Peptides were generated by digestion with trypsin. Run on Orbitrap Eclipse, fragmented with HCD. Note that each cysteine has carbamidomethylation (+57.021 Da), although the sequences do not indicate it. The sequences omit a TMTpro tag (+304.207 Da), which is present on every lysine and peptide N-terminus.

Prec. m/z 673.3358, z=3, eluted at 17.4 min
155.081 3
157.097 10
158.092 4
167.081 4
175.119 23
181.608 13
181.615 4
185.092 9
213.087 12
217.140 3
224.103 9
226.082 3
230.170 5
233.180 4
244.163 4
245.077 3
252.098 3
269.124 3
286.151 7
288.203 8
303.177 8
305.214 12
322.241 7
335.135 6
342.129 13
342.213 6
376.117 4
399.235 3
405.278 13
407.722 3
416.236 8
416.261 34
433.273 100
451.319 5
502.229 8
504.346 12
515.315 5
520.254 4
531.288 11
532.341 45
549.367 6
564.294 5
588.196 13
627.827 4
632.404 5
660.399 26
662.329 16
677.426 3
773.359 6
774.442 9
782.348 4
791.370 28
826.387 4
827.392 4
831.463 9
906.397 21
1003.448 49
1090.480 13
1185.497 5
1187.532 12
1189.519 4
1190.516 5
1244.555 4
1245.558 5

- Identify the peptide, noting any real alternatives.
  QVQNGPSPDEMDIQR, confident

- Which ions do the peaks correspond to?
  433.273 (b1), 1003.448 (y8), 532.341 (b2), 416.261 (y3), 791.370 (y6), 660.399 (b3), 175.119 (y1), 906.397 (y7), 662.329 (y5), 405.278 (a1), 1090.480 (y9), 588.196 (internal PDEMD), 342.129 (internal PDE), 213.087 (internal PD), 305.214 (tag ion), 1187.532 (y10), 504.346 (a2), 531.288 (y4), 157.097 (internal PS-CO), 831.463 (b5), 185.092 (internal PS), 774.442 (b4), 502.229 (y8++), 303.177 (y2), 286.151 (y2-NH3), 773.359 (y6-H2O), 632.404 (a3), 1245.558 (y11 13C), 515.315 (b2-NH3), 167.081 (internal PS-H2O), 158.092 (y1-NH3), 1244.555 (y11), 376.117 (internal DEM), 155.081 (internal GP), 399.235 (y3-NH3), 245.077 (internal DE), 269.124 (internal NGP)